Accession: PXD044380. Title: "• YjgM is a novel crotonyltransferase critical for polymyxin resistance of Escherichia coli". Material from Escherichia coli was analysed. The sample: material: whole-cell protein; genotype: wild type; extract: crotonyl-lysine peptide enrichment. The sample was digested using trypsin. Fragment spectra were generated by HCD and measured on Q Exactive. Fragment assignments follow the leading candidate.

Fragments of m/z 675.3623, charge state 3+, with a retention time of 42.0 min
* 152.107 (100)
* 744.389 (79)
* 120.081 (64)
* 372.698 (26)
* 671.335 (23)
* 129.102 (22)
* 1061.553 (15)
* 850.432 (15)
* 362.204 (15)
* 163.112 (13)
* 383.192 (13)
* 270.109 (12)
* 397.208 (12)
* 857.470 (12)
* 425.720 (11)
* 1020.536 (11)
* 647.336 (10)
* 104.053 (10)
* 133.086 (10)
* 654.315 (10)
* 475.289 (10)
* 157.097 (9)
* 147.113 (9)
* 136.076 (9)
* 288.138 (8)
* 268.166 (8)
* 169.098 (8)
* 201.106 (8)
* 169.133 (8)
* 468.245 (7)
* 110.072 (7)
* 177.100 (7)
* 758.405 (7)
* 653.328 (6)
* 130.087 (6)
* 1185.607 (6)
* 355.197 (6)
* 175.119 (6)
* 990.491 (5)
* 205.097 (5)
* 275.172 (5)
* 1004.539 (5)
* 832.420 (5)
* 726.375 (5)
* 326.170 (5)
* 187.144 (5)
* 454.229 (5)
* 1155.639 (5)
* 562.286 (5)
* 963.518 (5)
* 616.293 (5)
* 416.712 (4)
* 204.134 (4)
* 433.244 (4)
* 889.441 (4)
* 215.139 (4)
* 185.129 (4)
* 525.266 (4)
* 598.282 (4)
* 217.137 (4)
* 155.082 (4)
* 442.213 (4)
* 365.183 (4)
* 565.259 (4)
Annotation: 744.39 [y7] | 120.08 [F immonium] | 372.70 [y7++] | 129.10 [y1-H2O] | 850.43 [b8] | 362.20 [y3] | 383.19 [int GEK(cr)] | 270.11 [int PGD] | 397.21 [b4] | 857.47 [y8] | 425.72 [b8++] | 1020.54 [b10] | 647.34 [y6] | 654.32 [b7] | 475.29 [y4] | 147.11 [y1] | 268.17 [b3] | 169.10 [b2] | 468.25 [b5] | 177.10 [int GF-CO] | 130.09 [y1-NH3] | 205.10 [int GF] | 275.17 [y2] | 1004.54 [y9] | 832.42 [b8-H2O] | 726.38 [y7-H2O] | 326.17 [int EK(cr)] | 454.23 [int AGEK(cr)] | 963.52 [b9] | 416.71 [b8-H2O++] | 525.27 [b6] | 598.28 [int PGDLSQ] | 155.08 [int PG] | 365.18 [int GEK(cr)-H2O]
What it could be: {"PAVEAGEK(cr)LGFLPGDLSQK": "90%"}
Mods: crotonylation on K8
Molecular formula: C92H146N22O29
Calculated monoisotopic mass: 2023.0626 Da
Precursor error: +1.2 ppm
Explained intensity: 58%
Bonds covered: 16 of 18
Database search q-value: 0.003
From protein: PhoH-like protein (ybeZ, P0A9K5)
Residues: 173-191